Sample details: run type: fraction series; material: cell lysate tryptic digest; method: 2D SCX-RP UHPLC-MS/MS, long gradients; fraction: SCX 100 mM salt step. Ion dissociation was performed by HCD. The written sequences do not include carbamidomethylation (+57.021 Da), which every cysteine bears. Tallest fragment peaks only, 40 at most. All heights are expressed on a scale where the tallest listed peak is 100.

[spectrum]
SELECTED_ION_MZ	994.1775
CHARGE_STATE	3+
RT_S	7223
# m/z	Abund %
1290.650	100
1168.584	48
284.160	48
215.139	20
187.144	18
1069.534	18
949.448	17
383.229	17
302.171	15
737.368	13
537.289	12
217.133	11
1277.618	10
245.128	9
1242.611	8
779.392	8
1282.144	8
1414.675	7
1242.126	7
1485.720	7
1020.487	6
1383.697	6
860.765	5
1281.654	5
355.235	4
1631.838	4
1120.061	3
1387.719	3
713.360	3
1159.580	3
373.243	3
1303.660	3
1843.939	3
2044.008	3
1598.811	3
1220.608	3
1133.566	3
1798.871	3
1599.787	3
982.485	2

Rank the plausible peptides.
TLSVPFPTPLEAEIAHGSLAPDAEPHQR
Confidence: 0.99

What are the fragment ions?
187.144,a2
215.139,b2
217.133,PF-CO internal
245.128,PF internal
284.160,b3-H2O
302.171,b3
383.229,b4-H2O
537.289,y4
737.368,y6
949.448,y8
1020.487,y9
1069.534,y20^2+
1120.061,y21^2+
1133.566,y10
1159.580,y22-H2O^2+
1168.584,y22^2+
1220.608,y11
1242.126,y23^2+
1277.618,y12
1290.650,y24^2+
1383.697,y26^2+
1414.675,y13
1485.720,y14
1598.811,y15
1798.871,y17

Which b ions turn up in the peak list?
b2 and b3.

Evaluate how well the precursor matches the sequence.
Theoretical m/z = 994.1770, thus error = +0.5 ppm.

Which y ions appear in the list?
y4, y6, y8, y9, y10, y11, y12, y13, y14, y15, y17, y20, y21, y22, y23, y24 and y26.